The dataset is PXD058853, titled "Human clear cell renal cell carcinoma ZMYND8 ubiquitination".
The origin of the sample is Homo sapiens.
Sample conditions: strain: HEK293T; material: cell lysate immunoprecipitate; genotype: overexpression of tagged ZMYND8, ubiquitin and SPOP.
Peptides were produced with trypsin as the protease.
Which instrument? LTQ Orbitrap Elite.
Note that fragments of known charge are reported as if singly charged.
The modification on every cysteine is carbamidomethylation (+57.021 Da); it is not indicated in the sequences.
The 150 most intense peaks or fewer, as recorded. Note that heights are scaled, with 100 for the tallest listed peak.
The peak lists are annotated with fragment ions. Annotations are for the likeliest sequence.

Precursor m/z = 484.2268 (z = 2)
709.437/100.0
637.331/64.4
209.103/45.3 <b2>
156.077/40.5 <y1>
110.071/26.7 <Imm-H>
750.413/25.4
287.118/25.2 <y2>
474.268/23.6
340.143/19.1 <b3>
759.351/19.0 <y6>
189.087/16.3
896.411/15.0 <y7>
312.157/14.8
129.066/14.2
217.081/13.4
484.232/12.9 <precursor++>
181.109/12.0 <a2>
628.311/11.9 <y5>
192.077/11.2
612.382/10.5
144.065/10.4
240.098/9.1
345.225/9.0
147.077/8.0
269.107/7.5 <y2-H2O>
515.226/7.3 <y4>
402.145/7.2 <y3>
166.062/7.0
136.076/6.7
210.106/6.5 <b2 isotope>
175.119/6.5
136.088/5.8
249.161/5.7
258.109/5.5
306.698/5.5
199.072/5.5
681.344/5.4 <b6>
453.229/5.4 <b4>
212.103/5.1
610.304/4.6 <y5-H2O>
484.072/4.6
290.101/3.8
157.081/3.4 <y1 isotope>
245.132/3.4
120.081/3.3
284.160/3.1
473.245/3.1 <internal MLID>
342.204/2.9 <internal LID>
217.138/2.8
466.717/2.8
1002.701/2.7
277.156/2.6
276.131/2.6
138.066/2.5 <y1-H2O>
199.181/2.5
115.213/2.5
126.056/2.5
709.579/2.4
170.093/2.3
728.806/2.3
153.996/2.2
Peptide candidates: {"AHMLIDMH": "confident"}
Modified residues: none; Calculated mass: 966.4415 Da; Precursor mass error: -2.6 ppm; Share of listed intensity explained: 40%; Backbone bonds with an ion: 7 of 7; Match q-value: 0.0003; Neutral mass: 966.439 Da; Peptide ends: one end was not made by the enzyme; Order not fixed by the main ion series: none